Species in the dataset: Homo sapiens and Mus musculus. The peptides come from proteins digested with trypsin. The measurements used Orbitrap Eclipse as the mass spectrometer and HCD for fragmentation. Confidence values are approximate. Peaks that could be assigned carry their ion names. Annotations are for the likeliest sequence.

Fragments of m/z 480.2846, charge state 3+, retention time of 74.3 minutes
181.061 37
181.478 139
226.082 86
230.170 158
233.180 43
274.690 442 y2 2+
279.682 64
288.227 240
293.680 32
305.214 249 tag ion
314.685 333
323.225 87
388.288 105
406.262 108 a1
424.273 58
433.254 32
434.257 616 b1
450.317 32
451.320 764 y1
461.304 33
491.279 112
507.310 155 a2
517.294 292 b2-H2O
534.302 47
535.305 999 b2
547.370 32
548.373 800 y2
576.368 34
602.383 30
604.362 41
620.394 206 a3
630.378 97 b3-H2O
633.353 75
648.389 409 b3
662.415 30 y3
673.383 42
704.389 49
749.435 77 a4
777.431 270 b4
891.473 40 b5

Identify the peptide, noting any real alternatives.
[TMTpro]-ETLENPK[TMTpro]
Estimated confidence: very strong, 98%